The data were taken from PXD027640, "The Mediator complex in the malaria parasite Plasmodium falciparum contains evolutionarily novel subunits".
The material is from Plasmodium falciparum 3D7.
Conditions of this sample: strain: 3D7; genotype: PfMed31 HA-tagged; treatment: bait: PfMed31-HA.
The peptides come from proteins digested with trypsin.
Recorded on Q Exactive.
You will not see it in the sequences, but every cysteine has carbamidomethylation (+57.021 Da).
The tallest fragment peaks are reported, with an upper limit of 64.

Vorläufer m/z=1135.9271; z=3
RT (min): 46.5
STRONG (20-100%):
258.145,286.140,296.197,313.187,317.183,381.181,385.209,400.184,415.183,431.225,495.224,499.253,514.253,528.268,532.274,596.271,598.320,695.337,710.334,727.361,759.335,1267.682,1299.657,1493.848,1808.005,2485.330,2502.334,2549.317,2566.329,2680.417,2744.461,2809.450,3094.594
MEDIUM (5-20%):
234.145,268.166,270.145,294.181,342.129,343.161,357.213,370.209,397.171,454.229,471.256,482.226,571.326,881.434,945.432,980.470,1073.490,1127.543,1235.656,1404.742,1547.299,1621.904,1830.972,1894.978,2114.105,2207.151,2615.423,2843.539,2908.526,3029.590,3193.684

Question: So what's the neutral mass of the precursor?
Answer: (m/z − 1.00728) × 3 = 3404.759 Da.

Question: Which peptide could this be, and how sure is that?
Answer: NVVGEVEIPVVFQTPIRNDLIQSVYTNM(ox)SK (prob. 0.99)

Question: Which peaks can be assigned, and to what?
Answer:
* 234.145 = y2
* 286.140 = internal-VGE
* 296.197 = internal-PVV
* 313.187 = b3
* 317.183 = y3-CH4SO
* 343.161 = internal-NDL
* 370.209 = b4
* 381.181 = y3
* 385.209 = internal-VVGE
* 415.183 = internal-GEVE
* 431.225 = y4-CH4SO
* 471.256 = a5
* 482.226 = b5-NH3
* 495.224 = y4
* 499.253 = b5
* 532.274 = y5-CH4SO
* 571.326 = internal-PVVFQ
* 596.271 = y5
* 598.320 = b6
* 695.337 = y6-CH4SO
* 710.334 = b7-NH3
* 727.361 = b7
* 759.335 = y6
* 881.434 = y8-CH4SO
* 945.432 = y8
* 1073.490 = y9
* 1235.656 = y11-CH4SO
* 1299.657 = y11
* 1404.742 = y24^2
* 1547.299 = y27^2
* 1830.972 = y16-CH4SO
* 1894.978 = y16
* 2207.151 = y19-CH4SO
* 2502.334 = y22-CH4SO
* 2549.317 = y22-NH3
* 2566.329 = y22
* 2615.423 = y23-CH4SO
* 2744.461 = y24-CH4SO
* 2843.539 = y25-CH4SO
* 3029.590 = y27-CH4SO

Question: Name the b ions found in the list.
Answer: b3, b4, b5, b6 and b7.